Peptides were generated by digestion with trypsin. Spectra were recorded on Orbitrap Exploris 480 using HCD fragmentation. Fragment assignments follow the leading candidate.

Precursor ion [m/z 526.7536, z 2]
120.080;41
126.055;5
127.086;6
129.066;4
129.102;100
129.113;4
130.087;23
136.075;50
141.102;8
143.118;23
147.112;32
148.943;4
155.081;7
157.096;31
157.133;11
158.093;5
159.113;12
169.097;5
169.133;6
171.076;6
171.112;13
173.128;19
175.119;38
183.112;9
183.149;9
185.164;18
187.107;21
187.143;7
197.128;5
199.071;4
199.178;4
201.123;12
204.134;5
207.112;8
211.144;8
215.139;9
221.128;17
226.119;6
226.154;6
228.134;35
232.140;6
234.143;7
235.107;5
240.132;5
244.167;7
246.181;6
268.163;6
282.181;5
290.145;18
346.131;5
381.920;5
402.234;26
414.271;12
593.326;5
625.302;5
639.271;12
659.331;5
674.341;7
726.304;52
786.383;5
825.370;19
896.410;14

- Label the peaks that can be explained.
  {"175.119": "y1", "290.145": "y2", "639.271": "y5", "726.304": "y6", "825.370": "y7", "896.410": "y8", "157.096": "b2", "228.134": "b3", "158.093": "y1-NH3", "129.102": "a2", "143.118": "VA-CO internal", "159.113": "VS-CO internal", "169.097": "VS-H2O internal", "171.112": "VA internal", "187.107": "VS internal", "207.112": "SF-CO internal", "235.107": "SF internal", "120.080": "immonium F", "129.113": "immonium R"}

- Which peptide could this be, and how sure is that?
  GVAVSFSDDR [99%]

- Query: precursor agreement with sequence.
  Calc. m/z 526.7540, error -0.8 ppm.

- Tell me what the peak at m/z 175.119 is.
  Assignment for m/z 175.119: y1, i.e. the last residue (R), charge 1+.

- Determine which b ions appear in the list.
  b2 and b3.

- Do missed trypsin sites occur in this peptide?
  Count: 0.